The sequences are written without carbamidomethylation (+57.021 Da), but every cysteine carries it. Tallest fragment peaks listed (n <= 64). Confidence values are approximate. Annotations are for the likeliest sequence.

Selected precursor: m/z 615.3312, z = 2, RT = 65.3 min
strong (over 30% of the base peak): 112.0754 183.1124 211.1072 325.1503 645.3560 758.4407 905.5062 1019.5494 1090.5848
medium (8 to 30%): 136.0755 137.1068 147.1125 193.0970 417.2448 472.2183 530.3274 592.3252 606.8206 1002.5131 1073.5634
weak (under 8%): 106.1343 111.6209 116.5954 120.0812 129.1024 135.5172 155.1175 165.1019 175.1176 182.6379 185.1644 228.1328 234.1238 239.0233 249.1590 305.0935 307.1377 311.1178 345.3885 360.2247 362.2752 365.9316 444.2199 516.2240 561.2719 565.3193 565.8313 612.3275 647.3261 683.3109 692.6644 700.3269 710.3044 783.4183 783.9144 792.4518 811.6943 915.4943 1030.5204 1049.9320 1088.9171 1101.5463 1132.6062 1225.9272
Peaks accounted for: 147.1125 = y1 +K, 360.2247 = y4 +GGV, 417.2448 = y5 +G, 530.3274 = y6 +L, 645.3560 = y7 +D, 758.4407 = y8 +L, 905.5062 = y9 +F, 1019.5494 = y10 +N, 1090.5848 = y11 +A, 211.1072 = b2 +(ac)-PA, 325.1503 = b3 +N, 472.2183 = b4 +F, 700.3269 = b6 +LD, 129.1024 = y1-H2O, 1073.5634 = y11-NH3, 193.0970 = b2-H2O, 307.1377 = b3-H2O, 112.0754 = a1, 183.1124 = a2, 444.2199 = a4, 606.8206 = p-NH3++, 228.1328 = internal-LGG, 120.0812 = Imm-F
Suggested sequence: (ac)-PANFLDLGGGVK (very high, 99%)
Formula: C56H88N14O17
Calculated mass: 1228.6452 Da
Error: +2.2 ppm
Share of listed intensity explained: 78%
Taxon: Homo sapiens

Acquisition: The sample under study is from Homo sapiens. The protein sample was treated with trypsin for digestion. Which fragmentation method? HCD.